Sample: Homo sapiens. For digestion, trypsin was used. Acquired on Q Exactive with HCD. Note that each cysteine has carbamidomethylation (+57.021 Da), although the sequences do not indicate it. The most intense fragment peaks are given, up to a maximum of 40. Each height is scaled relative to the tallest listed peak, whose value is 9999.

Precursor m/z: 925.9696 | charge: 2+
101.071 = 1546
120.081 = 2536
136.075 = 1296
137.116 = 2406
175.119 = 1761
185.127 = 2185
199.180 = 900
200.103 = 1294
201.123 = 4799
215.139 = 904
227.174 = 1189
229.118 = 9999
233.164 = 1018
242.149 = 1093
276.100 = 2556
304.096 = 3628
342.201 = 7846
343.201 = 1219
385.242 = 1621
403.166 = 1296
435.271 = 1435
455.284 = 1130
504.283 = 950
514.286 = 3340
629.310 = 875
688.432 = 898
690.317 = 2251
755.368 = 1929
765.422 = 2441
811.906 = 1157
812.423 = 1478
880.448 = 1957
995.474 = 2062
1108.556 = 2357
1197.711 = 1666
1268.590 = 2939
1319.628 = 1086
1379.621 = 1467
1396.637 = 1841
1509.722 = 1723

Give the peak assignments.
- 185.13: y1
- 385.24: y3
- 514.29: y4
- 629.31: y5
- 765.42: y6
- 880.45: y7
- 995.47: y8
- 1108.56: y9
- 1268.59: y10
- 1396.64: y11
- 1509.72: y12
- 755.37: y12 2+
- 811.91: y13 2+
- 229.12: b2
- 342.20: b3
- 455.28: b4
- 1379.62: y11-NH3
- 690.32: y11-NH3 2+
- 1319.63: b11-H2O
- 201.12: a2
- 199.18: int. LI-CO
- 227.17: int. LI
- 242.15: int. LQ
- 101.07: imm(Q)

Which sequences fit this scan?
DLILQCLDDK(+8.01)DESIR(+10.01), probability 0.99

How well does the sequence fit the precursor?
By calculation the m/z is 925.9678, which means an error of +1.9 ppm.

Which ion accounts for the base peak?
The identity of the m/z 229.118 peak is b2: the first 2 residues (DL), charge 1+.

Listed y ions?
y1, y3, y4, y5, y6, y7, y8, y9, y10, y11, y12 and y13.